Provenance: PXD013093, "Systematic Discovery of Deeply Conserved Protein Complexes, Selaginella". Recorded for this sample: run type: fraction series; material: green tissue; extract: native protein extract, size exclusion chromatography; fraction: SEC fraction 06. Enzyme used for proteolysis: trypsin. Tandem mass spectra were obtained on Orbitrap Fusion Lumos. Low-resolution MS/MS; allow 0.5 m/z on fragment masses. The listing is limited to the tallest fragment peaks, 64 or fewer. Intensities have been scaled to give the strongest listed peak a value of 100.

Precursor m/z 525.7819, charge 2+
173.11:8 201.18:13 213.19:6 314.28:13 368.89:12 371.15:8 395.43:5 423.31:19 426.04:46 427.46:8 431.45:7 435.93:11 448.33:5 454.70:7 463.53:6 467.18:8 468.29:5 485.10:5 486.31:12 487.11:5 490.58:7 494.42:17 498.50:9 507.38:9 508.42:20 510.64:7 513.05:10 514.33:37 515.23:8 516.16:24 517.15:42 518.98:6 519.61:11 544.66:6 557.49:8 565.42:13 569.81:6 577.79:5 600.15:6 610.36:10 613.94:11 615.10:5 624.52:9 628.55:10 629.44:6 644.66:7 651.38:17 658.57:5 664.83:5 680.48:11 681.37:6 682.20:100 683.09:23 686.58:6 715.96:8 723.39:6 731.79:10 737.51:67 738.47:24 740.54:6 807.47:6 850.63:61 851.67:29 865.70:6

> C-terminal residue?
Arginine, written R.

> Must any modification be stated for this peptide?
No, none.

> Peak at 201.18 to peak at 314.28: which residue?
The step is 113.10; leucine or isoleucine (L/I) has residue mass 113.08 and matches it.

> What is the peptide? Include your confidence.
SLLGDAAFTR
Estimated probability: 0.99

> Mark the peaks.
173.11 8 unknown
201.18 13 b2
213.19 6 unknown
314.28 13 b3
368.89 12 unknown
371.15 8 unknown
395.43 5 unknown
423.31 19 y3
426.04 46 y8(2+)
427.46 8 unknown
431.45 7 unknown
435.93 11 unknown
448.33 5 unknown
454.70 7 unknown
463.53 6 unknown
467.18 8 unknown
468.29 5 unknown
485.10 5 unknown
486.31 12 b5
487.11 5 b5 iso1
490.58 7 unknown
494.42 17 y4
498.50 9 unknown
507.38 9 unknown
508.42 20 unknown
510.64 7 unknown
513.05 10 unknown
514.33 37 unknown
515.23 8 unknown
516.16 24 unknown
517.15 42 parent-18(2+)
518.98 6 unknown
519.61 11 unknown
544.66 6 unknown
557.49 8 b6
565.42 13 y5
569.81 6 unknown
577.79 5 unknown
600.15 6 unknown
610.36 10 b7-18
613.94 11 unknown
615.10 5 unknown
624.52 9 unknown
628.55 10 b7
629.44 6 unknown
644.66 7 unknown
651.38 17 unknown
658.57 5 unknown
664.83 5 unknown
680.48 11 y6
681.37 6 y6 iso1
682.20 100 unknown
683.09 23 unknown
686.58 6 unknown
715.96 8 unknown
723.39 6 unknown
731.79 10 unknown
737.51 67 y7
738.47 24 y7 iso1
740.54 6 unknown
807.47 6 unknown
850.63 61 y8
851.67 29 y8 iso1
865.70 6 unknown

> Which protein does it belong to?
Clu domain-containing protein (SELMODRAFT_10032, D8RLI5), residues 648 to 657 (shared; other genes: 1).

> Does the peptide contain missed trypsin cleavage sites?
No missed cleavages.

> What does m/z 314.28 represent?
Ion: b3. m/z: 314.28. Corresponds to the first 3 residues (SLL), charge 1+.

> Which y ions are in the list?
y3, y4, y5, y6, y7 and y8.